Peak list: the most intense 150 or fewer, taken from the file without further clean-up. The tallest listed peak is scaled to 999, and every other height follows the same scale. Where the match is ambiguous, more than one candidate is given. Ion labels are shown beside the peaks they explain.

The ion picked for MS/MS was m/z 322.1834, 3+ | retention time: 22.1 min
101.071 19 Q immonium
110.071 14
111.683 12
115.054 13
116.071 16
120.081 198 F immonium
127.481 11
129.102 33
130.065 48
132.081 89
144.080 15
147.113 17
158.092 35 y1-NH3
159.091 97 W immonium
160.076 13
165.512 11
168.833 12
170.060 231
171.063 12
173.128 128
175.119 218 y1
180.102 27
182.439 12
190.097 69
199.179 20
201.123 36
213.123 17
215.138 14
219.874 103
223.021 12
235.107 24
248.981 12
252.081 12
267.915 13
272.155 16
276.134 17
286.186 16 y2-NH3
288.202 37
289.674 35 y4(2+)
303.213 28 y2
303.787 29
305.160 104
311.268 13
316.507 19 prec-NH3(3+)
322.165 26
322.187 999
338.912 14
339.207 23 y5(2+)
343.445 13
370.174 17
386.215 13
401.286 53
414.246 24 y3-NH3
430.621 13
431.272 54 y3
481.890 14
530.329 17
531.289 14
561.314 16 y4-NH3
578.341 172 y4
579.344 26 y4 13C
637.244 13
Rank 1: WTVFQKR
Posterior probability: 0.99
Molecular formula: C46H69N13O10; Precursor error: -0.7 ppm; Matched intensity: 28%; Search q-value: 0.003; Neutral mass: 963.528 Da; Order taken from the database: W1-T2

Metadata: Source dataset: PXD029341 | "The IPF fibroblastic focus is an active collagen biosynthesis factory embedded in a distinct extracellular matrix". The sample material stems from Homo sapiens. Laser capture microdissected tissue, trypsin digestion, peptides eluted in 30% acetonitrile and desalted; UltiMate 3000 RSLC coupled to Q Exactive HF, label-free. The sample: material: lung tissue, laser capture microdissected; clinical group: idiopathic pulmonary fibrosis. Enzyme: trypsin. MS/MS on Q Exactive HF, fragmentation by HCD.